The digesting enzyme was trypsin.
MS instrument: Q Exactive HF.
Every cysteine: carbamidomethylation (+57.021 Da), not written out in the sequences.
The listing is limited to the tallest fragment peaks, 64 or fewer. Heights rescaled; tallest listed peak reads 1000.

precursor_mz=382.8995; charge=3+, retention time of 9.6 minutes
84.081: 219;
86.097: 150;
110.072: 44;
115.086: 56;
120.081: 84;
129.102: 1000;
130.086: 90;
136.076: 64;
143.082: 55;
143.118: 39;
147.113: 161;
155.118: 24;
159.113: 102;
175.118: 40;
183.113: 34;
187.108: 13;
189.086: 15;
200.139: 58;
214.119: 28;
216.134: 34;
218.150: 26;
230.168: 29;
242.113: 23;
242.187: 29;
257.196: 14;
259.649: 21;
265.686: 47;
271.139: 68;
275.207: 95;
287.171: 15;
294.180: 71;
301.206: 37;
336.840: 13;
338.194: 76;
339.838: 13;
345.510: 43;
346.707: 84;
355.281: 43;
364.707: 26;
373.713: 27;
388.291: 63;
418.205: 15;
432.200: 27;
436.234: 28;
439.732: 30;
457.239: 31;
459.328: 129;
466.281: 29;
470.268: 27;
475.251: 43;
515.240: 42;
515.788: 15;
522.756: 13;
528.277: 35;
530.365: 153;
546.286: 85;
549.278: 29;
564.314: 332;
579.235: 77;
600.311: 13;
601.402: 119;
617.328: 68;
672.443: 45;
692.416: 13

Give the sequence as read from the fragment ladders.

The precursor ion (m/z 382.8995, charge 3+) has a neutral mass of 1145.677 Da.

Starting from water plus a proton (19.018), the y series reads from the C-terminus:
y1 147.113: +128.095 = K
y2 275.207: +128.094 = K
y3 388.291: +113.084 = L/I
y4 459.328: +71.037 = A
y5 530.365: +71.037 = A
y6 601.402: +71.037 = A
y7 672.443: +71.041 = A
Subtract the last y ion from the whole peptide (MH+): 474.24 = residues not identified by this step

b-ion ladder, read starting at the N-terminus, from a single proton (1.007):
b2 216.134: +215.127 = a gap that fits K + S (order open)
b3 287.171: +71.037 = A
b5 475.251: +188.080 = a gap that fits G + M, or S + T (order open)
b6 546.286: +71.035 = A
b7 617.328: +71.042 = A

From these steps alone: <gap 215.127>A<gap 188.080>AAAALKK. Each L may be isoleucine.

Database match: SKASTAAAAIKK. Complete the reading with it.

SK weighs 215.127, for the gap of 215.127.
ST weighs 188.080, for the gap of 188.080.
The whole peptide comes to 1145.677 Da, against 1145.677 measured.

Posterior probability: 99%
Peak assignments: 147.113 (y1 +K), 275.207 (y2 +K), 388.291 (y3 +I), 459.328 (y4 +A), 230.168 (y4^2), 530.365 (y5 +A), 265.686 (y5^2), 601.402 (y6 +A), 301.206 (y6^2), 672.443 (y7 +A), 466.281 (y10^2 +AST), 216.134 (b2 +SK), 287.171 (b3 +A), 475.251 (b5 +ST), 546.286 (b6 +A), 617.328 (b7 +A), 129.102 (y1-18), 130.086 (y1-17), 257.196 (y2-18), 457.239 (b5-18), 528.277 (b6-18), 214.119 (int AAA), 84.081 (immonium K-17), 86.097 (immonium L/I)